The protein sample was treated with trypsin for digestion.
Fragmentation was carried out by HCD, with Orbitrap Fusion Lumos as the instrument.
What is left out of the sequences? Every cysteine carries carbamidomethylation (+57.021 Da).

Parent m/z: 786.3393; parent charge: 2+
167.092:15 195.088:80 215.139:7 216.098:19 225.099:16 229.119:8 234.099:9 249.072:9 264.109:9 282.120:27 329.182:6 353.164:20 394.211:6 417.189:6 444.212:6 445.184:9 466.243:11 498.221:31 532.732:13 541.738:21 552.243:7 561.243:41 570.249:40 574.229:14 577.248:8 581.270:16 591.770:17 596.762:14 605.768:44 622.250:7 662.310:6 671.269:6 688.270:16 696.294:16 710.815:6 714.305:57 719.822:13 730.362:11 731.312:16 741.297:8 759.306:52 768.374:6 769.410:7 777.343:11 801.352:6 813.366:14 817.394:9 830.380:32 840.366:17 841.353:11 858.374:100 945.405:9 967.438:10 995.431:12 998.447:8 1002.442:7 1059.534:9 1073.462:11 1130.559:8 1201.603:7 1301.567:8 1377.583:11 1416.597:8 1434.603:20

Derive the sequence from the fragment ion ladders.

For precursor m/z 786.3393 and charge 2+: neutral mass 1570.664 Da.

Starting from water plus a proton (19.018), the y series reads from the C-terminus:
y2 249.072: +230.054 = a mass that would fit D + D
y(n) 577.248: +328.176 = a gap that this step does not resolve
y(n) 714.305: +137.057 = H
y(n) 813.366: +99.061 = V
y(n) 998.447: +185.081 = perhaps A + N, or G + Q (order unknown)
y(n) 1377.583: +379.136 = a gap that this step does not resolve
y(n) 1434.603: +57.020 = G
Delta (MH+ - last y): 137.07 = H

Here is the b series, read from the N-terminus and starting from a proton (1.007):
b2 195.088: +194.081 = perhaps G + H (order unknown)
b3 282.120: +87.032 = S
b4 445.184: +163.064 = Y
b5 574.229: +129.045 = E
b6 688.270: +114.041 = N
b7 759.306: +71.036 = A
b8 858.374: +99.068 = V
b9 995.431: +137.057 = H

What the steps support is HGSYENAVH{328.176}{230.054}; they leave the rest open.

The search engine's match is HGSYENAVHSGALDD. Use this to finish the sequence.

328.176 = SGAL (calculated 328.175)
230.054 = DD (calculated 230.054)
The whole peptide comes to 1570.665 Da, against 1570.664 measured.

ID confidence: 0.99
Fragment matches:
  167.092 a2
  195.088 b2
  216.098 internal-SGA
  225.099 internal-HS
  229.119 internal-LD
  249.072 y2
  264.109 b3-H2O
  282.120 b3
  329.182 internal-SGAL
  417.189 a4
  445.184 b4
  498.221 b9^2
  532.732 b10-H2O^2
  541.738 b10^2
  561.243 b11-H2O^2
  570.249 b11^2
  574.229 b5
  577.248 y6
  596.762 b12-H2O^2
  605.768 b12^2
  662.310 b13^2
  688.270 b6
  696.294 y7-H2O
  710.815 b14-H2O^2
  714.305 y7
  719.822 b14^2
  731.312 a7
  741.297 b7-H2O
  759.306 b7
  777.343 precursor-H2O^2
  813.366 y8
  830.380 a8
  840.366 b8-H2O
  841.353 b8-NH3
  858.374 b8
  967.438 a9
  995.431 b9
  998.447 y10
  1377.583 y13
  1416.597 y14-H2O
  1434.603 y14